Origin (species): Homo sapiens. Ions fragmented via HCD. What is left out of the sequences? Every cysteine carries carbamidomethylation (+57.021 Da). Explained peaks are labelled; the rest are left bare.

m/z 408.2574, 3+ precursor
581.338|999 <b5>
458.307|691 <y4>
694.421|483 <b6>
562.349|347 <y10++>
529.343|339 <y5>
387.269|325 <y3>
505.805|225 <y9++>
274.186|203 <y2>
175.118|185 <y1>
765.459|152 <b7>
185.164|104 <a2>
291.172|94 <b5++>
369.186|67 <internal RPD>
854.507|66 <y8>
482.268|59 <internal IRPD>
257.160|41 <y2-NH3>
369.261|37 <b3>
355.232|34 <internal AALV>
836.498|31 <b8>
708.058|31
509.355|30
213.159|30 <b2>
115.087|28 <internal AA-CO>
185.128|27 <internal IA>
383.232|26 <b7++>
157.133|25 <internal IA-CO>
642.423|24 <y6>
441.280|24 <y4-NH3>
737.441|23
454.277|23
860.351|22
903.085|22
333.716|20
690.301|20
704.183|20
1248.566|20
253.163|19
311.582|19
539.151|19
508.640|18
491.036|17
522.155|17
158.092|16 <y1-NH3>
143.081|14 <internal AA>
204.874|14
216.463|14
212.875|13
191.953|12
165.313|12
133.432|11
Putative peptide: VIRPDIAALVR 0.99
Modified residues: none; Calculated mass: 1221.7557 Da; Precursor mass error: -4.4 ppm; Explained intensity: 92%; Bonds covered: 9 of 10; From protein: Probable glutathione peroxidase 8 (GPX8, Q8TED1); Location: 189-199; Observed mass: 1221.750 Da; Residues the ladder does not order: P4-D5